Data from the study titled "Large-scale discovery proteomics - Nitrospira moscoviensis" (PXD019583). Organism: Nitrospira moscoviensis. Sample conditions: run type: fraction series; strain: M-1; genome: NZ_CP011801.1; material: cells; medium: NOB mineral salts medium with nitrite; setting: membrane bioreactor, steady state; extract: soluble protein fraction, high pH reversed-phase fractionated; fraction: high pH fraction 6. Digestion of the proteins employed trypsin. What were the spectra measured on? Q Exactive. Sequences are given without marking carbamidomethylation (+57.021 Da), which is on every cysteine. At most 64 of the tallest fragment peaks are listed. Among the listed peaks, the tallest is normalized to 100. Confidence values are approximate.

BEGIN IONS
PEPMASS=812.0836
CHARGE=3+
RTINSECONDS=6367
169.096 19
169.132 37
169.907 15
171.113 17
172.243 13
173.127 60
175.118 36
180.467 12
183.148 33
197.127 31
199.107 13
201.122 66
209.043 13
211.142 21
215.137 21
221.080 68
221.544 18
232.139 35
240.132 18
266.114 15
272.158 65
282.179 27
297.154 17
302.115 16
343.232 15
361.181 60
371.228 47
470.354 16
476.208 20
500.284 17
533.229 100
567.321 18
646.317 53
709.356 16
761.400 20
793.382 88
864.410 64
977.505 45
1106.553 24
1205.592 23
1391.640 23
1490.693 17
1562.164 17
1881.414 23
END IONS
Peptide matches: {"SLAVVDFLTEGPVELAFIGDEGR": "99%"}
Modifications: none; Monoisotopic mass: 2433.2428 Da; Mass error: -5.7 ppm; From protein: DUF255 domain-containing protein (NITMOv2_2100, A0A0K2GD45); Position in protein: 595-617; Organism: Nitrospira moscoviensis; Measured neutral mass: 2433.229 Da
Labelled peaks:
533.23 y(5)
793.38 y(7)
201.12 b(2)
272.16 b(3)
864.41 y(8)
361.18 y(3)
173.13 a(2)
646.32 y(6)
371.23 b(4)
977.51 y(9)
169.13 internal PV-CO
175.12 y(1)
232.14 y(2)
197.13 internal PV
1106.55 y(10)
215.14 internal LT
476.21 y(4)
171.11 internal AV
343.23 a(4)